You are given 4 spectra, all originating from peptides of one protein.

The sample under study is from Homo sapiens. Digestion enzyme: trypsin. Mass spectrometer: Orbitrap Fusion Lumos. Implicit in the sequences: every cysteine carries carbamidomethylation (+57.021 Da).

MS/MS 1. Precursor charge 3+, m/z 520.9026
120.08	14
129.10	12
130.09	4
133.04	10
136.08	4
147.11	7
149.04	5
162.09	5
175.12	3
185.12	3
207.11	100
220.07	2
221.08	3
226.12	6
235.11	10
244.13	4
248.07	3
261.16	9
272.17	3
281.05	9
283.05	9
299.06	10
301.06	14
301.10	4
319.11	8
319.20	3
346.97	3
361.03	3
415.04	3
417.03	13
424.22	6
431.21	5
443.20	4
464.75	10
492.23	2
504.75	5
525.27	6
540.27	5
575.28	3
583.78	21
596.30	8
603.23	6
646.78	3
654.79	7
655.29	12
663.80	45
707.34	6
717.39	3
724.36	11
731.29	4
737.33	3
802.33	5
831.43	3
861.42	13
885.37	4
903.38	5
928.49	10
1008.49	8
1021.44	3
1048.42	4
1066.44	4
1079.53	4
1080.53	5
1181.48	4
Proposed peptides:
1) SFCSAFHQATYNK (almost certain, 99%)
Assignments: 120.08 is imm F; 129.10 is y1-H2O; 130.09 is y1-NH3; 133.04 is imm C(cam); 136.08 is imm Y; 147.11 is y1; 207.11 is a2; 220.07 is int. CS-CO; 235.11 is b2; 244.13 is y2-NH3; 248.07 is int. CS; 261.16 is y2; 301.10 is int. CSA-H2O; 319.11 is int. CSA; 424.22 is y3; 431.21 is y7^2; 443.20 is int. SAFH; 504.75 is y8^2; 525.27 is y4; 540.27 is y9^2; 583.78 is y10^2; 596.30 is y5; 654.79 is y11-H2O^2; 655.29 is y11-NH3^2; 663.80 is y11^2; 707.34 is y6-NH3; 724.36 is y6; 737.33 is y12^2; 861.42 is y7; 1008.49 is y8; 1079.53 is y9; 1080.53 is y9+i

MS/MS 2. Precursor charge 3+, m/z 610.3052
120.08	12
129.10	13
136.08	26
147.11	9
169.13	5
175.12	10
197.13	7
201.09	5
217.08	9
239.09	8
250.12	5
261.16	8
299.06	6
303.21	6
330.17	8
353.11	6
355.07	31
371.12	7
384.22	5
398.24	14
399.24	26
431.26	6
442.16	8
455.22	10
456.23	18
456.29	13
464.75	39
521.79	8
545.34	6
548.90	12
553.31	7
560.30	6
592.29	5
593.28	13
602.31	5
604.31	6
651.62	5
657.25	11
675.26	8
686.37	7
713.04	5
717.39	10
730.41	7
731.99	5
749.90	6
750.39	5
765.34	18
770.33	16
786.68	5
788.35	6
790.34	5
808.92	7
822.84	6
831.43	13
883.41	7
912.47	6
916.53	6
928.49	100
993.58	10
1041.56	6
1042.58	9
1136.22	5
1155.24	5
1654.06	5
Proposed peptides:
1) QDSGASELLPNGDLEKR (almost certain, 99%)
Assignments: 175.12 is y1; 217.08 is int. SE; 303.21 is y2; 330.17 is int. SEL; 371.12 is b4-NH3; 442.16 is b5-NH3; 456.23 is y8-NH3^2; 464.75 is y8^2; 545.34 is y4; 604.31 is precursor-H2O^3; 657.25 is b7-H2O; 675.26 is b7; 717.39 is y6; 749.90 is y14^2; 770.33 is b8-H2O; 788.35 is b8; 831.43 is y7; 883.41 is b9-H2O; 928.49 is y8; 1041.56 is y9

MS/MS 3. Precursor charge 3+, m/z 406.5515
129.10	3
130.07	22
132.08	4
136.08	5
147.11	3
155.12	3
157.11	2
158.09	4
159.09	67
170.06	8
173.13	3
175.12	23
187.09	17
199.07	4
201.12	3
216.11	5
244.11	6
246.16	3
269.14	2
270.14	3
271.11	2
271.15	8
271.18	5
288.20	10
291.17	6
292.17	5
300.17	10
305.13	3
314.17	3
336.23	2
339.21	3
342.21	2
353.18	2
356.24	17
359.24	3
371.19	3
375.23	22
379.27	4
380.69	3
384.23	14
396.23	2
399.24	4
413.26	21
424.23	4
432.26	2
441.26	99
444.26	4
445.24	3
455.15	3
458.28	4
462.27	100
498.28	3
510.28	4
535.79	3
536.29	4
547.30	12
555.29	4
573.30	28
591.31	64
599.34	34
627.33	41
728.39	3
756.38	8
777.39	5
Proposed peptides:
1) RGGLGWESSLR (almost certain, 99%)
Assignments: 157.11 is y1-H2O; 158.09 is y1-NH3; 159.09 is imm W; 173.13 is int. SL-CO; 175.12 is y1; 201.12 is int. SL; 216.11 is int. GW-CO; 244.11 is int. GW; 271.15 is b3; 271.18 is y2-NH3; 288.20 is y2; 314.17 is b6^2; 356.24 is a4; 375.23 is y3; 380.69 is y6-NH3^2; 384.23 is b4; 413.26 is a5; 424.23 is b5-NH3; 441.26 is b5; 444.26 is y4-H2O; 445.24 is y4-NH3; 462.27 is y4; 573.30 is y5-H2O; 591.31 is y5; 599.34 is a6; 627.33 is b6; 728.39 is a7; 756.38 is b7; 777.39 is y6

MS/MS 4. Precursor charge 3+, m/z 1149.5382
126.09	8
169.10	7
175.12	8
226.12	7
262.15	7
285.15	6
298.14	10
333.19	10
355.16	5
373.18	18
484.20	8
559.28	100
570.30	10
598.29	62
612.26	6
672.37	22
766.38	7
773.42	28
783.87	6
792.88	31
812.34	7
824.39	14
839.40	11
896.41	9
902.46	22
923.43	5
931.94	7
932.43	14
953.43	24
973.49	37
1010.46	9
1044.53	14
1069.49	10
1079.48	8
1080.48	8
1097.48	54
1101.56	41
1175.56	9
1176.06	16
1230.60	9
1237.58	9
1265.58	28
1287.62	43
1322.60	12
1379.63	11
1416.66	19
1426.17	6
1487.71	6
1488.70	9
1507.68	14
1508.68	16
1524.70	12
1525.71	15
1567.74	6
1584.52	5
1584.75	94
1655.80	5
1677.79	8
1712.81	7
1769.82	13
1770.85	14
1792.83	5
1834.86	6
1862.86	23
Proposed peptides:
1) RSEPQPEEGSPAGGQK(ac)GGAPAEGEGAAETLPEASR (highly likely, 90%)
Assignments: 126.09 is imm K(ac)-NH3; 169.10 is int. PA; 175.12 is y1; 226.12 is int. PQ; 262.15 is y2; 285.15 is int. K(ac)GG; 298.14 is int. PAE; 333.19 is y3; 355.16 is int. EPQ; 373.18 is b3; 484.20 is int. QPEE; 559.28 is y5; 570.30 is a5; 598.29 is b5; 672.37 is y6; 773.42 is y7; 783.87 is y16-H2O^2; 792.88 is y16^2; 824.39 is b7; 839.40 is b16^2; 896.41 is b18^2; 902.46 is y8; 923.43 is b19-NH3^2; 931.94 is b19^2; 953.43 is b8; 973.49 is y9; 1010.46 is b9; 1044.53 is y10; 1069.49 is a10; 1079.48 is b10-H2O; 1080.48 is b10-H2O+i; 1097.48 is b10; 1101.56 is y11; 1175.56 is y25^2; 1176.06 is y25^2+i; 1230.60 is y12; 1237.58 is a12; 1265.58 is b12; 1287.62 is y13; 1322.60 is b13; 1379.63 is b14; 1416.66 is y14; 1487.71 is y15; 1488.70 is y15+i; 1507.68 is b15; 1508.68 is b15+i; 1567.74 is y16-NH3; 1584.75 is y16; 1655.80 is y17; 1677.79 is b16; 1712.81 is y18; 1769.82 is y19; 1834.86 is a19; 1862.86 is b19

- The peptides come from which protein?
  DNA (cytosine-5)-methyltransferase 3A (DNMT3A, Q9Y6K1).

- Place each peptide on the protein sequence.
  QDSGASELLPNGDLEKR (80-96), RSEPQPEEGSPAGGQKGGAPAEGEGAAETLPEASR (96-130), RGGLGWESSLR (171-181), SFCSAFHQATYNK (349-361).

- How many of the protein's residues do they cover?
  75 of 912 residues (8%).